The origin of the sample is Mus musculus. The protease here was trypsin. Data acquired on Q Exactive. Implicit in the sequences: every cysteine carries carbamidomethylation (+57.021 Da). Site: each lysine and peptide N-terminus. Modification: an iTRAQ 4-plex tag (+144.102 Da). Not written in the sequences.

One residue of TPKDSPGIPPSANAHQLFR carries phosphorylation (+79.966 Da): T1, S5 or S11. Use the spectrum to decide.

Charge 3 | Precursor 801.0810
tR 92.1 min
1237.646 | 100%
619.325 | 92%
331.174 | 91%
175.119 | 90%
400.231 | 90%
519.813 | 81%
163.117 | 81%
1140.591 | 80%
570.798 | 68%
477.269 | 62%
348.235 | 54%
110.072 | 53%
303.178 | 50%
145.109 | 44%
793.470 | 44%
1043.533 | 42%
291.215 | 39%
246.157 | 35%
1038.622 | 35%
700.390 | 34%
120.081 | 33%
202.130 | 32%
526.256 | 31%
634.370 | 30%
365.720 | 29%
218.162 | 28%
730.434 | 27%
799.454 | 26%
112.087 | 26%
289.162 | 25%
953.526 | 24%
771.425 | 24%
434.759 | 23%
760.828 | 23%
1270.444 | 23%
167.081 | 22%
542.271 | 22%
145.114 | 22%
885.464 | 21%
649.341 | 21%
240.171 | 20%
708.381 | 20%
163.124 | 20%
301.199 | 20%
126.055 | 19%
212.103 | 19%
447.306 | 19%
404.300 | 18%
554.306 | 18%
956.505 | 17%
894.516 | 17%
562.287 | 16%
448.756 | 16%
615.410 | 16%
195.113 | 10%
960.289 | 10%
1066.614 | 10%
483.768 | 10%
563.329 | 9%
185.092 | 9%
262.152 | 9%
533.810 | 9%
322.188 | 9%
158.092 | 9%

When tested against b1 at 246.157, b4 2+ at 365.720 and b4 at 730.434, the placement at S5 holds and the placement at T1 does not. y11 2+ at 619.325, y10 at 1140.591 and y11 at 1237.646 will fit S5 but will not fit S11. With the modification at S5, the peptide reads TPKDS[Phospho]PGIPPSANAHQLFR.

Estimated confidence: 0.99
Identified fragments: y1 at 175.12 | y2 at 322.19 | y4 at 563.33 | y5 at 700.39 | y6 at 771.43 | y7 at 885.46 | y8 at 956.51 | y9 at 1043.53 | y10 at 1140.59 | y10 2+ at 570.80 | y11 at 1237.65 | y11 2+ at 619.33 | b1 at 246.16 | b3 at 615.41 | b4 at 730.43 | b4 2+ at 365.72 | b7 2+ at 526.26 | y1-NH3 at 158.09 | y10-NH3 2+ at 562.29 | b5-H3PO4 at 799.45 | b5-H3PO4 2+ at 400.23 | b6-H3PO4 2+ at 448.76 | b7-H3PO4 at 953.53 | b7-H3PO4 2+ at 477.27 | b8-H3PO4 at 1066.61 | b8-H3PO4 2+ at 533.81 | a1 at 218.16 | int PS-H2O at 167.08 | int PS at 185.09 | int PP at 195.11 | H immonium at 110.07 | R-NH3 immonium at 112.09 | F immonium at 120.08 | tag ion at 145.11